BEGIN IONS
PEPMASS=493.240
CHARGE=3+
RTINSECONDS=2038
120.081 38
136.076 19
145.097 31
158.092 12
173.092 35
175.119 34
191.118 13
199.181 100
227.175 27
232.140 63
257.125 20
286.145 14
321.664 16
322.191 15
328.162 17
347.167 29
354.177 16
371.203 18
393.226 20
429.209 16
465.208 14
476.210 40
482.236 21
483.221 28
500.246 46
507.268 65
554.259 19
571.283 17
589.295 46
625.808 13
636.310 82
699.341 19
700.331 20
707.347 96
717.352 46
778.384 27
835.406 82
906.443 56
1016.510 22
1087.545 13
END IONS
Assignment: TAAANAAAGAAENAFR isolated at M+1, good
Theoretical neutral mass: 1475.7117 Da
Matched intensity: 61%
Neutral mass: 1476.698 Da (M+1 peak)
Peak annotations: 120.081 = immonium F, 145.097 = a2, 158.092 = y1-NH3, 173.092 = b2, 175.119 = y1, 257.125 = internal AAN, 322.191 = y2, 328.162 = internal AAAN, 354.177 = y6++, 393.226 = y3, 429.209 = b5, 482.236 = b6-H2O, 483.221 = b6-NH3, 500.246 = b6, 507.268 = y4, 554.259 = b7-NH3, 571.283 = b7, 636.310 = y5, 699.341 = b9, 707.347 = y6, 778.384 = y7, 835.406 = y8, 906.443 = y9

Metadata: The sample is from Homo sapiens. The proteins underwent trypsin digestion. Precursors were fragmented using HCD.